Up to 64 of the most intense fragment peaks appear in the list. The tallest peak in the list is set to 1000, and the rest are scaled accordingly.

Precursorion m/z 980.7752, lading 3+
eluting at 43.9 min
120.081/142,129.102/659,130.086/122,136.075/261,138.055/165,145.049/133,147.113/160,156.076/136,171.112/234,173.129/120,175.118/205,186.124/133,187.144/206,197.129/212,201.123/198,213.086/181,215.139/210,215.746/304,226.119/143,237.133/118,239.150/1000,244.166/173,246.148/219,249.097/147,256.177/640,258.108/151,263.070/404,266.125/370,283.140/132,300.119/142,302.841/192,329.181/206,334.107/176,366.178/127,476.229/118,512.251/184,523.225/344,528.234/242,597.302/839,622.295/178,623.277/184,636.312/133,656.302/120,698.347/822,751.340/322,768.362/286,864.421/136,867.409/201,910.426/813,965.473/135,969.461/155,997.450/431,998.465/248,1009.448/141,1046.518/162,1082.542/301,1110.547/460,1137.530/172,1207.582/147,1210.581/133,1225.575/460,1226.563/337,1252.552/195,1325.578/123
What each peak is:
b2-NH3 239.150
y3 246.148
b2 256.177
internal-PDS 300.119
internal-DM(ox)A 334.107
internal-EVH 366.178
internal-HQEQ 523.225
internal-PDSLD 528.234
b5 597.302
b6 698.347
y7-NH3 751.340
y7 768.362
b8 910.426
a9 969.461
b9 997.450
a10 1082.542
b10 1110.547
b11-H2O 1207.582
b11 1225.575
Interpretation: VRPEDTPDSLDM(ox)ADGDTLEVHQEQIGG
Confidence: fairly confident
PTMs: oxidation on M12 | Chemical formula: C120H190N34O50S | Precursor error: -1.8 ppm | Cleavages seen: 9 of 26 | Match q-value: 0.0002 | Observed mass: 2939.304 Da | Stretches of unproven order: V1-R2, P3-D5, P7-D8, M12-V20, H21-Q24, I25-G27

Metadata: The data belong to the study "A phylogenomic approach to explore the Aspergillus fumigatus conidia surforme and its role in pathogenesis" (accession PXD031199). Sample details: material: conidial surface peptides (trypsin shaving); medium: potato dextrose agar. enzyme=trypsin. Source instrument: Q Exactive HF.